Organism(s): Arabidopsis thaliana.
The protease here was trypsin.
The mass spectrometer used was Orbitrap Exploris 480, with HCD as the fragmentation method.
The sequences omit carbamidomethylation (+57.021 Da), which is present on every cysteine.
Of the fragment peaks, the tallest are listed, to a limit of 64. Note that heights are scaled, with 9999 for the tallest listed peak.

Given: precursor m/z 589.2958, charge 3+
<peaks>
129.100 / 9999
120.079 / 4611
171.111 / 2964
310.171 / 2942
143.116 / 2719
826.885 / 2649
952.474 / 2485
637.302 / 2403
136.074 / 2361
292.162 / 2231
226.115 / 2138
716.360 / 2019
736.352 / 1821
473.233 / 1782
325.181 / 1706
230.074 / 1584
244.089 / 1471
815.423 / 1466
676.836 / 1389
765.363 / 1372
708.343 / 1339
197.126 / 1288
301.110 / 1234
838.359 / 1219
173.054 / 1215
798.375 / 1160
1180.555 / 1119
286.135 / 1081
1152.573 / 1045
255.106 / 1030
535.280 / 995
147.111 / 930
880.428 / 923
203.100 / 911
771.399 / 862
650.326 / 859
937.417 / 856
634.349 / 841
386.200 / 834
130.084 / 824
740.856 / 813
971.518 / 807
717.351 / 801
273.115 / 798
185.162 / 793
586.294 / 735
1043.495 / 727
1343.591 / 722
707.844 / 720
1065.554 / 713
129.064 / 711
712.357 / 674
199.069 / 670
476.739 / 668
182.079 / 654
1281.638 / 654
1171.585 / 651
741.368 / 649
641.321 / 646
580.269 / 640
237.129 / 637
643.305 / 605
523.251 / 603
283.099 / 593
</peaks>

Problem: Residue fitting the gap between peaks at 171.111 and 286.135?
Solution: The gap is 115.024, which matches aspartate (D), residue mass 115.027.

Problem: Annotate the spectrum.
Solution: 136.074 -> imm(Y); 143.116 -> a2; 171.111 -> b2; 182.079 -> y1; 230.074 -> int GDG; 244.089 -> int DGA; 286.135 -> b3; 292.162 -> y2-18; 301.110 -> int GDGA; 310.171 -> y2; 473.233 -> y3; 476.739 -> y7(2+); 535.280 -> int KDYK; 641.321 -> y10(2+); 676.836 -> y11(2+); 712.357 -> y12(2+); 716.360 -> y5; 740.856 -> y13(2+); 798.375 -> y14(2+); 815.423 -> y6; 826.885 -> y15(2+); 952.474 -> y7; 1065.554 -> y8; 1152.573 -> y9; 1281.638 -> y10

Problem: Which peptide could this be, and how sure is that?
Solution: LGDGAAESLHVKDYKY (confidence 0.99)

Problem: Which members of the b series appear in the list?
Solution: b2 and b3.

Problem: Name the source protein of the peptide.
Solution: Fructose-bisphosphate aldolase 8, cytosolic (FBA8, Q9LF98), residues 343 to 358; the same sequence is also encoded elsewhere (other genes: 3).

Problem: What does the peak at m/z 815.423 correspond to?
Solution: Identity of m/z 815.423: y6 - the last 6 residues (VKDYKY), charge 1+.